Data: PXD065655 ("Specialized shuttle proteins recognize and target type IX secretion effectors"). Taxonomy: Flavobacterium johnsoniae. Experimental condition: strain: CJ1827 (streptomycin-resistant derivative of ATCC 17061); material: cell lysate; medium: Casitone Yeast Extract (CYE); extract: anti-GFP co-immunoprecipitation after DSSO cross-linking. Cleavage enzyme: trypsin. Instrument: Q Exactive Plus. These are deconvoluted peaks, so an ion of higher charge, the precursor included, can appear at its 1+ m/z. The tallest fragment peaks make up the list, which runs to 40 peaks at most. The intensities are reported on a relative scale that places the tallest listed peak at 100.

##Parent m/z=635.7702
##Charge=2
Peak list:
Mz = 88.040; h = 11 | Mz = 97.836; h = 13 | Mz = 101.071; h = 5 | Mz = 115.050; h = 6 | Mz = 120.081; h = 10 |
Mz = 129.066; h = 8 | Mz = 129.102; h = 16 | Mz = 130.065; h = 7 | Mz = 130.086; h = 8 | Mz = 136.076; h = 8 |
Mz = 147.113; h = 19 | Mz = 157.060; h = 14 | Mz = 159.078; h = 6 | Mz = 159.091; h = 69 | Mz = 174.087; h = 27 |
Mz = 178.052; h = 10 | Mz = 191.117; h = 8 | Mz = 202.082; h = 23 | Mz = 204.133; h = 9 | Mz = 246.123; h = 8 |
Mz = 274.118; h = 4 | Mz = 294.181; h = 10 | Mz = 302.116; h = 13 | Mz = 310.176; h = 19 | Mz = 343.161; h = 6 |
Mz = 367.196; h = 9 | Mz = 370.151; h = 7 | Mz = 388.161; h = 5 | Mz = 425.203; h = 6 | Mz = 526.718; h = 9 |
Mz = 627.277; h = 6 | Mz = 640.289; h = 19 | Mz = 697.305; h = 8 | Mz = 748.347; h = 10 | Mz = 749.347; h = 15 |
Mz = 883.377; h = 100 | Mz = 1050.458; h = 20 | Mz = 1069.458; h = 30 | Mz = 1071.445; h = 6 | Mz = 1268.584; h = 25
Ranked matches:
- NSWGETNDYKG - 99%
Chemical formula: C54H75N15O21 | Monoisotopic mass: 1269.5262 Da | Error: -0.3 ppm | Intensity explained: 53% | Cleavages seen: 5 of 10 | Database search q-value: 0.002 | Neutral mass: 1269.526 Da | Specificity: one end was not made by the enzyme | Order not fixed by the main ion series: N1-S2, G4-E5, T6-D8, K10-G11
Peak assignments: 88.04 immonium D, 136.08 immonium Y, 159.09 immonium W, 174.09 a2, 202.08 b2, 204.13 y2, 246.12 internal-SW-CO, 274.12 internal-SW, 367.20 y3, 370.15 b3-H2O, 388.16 b3, 526.72 y9-NH3(2+), 697.31 y6, 883.38 y8, 1069.46 y9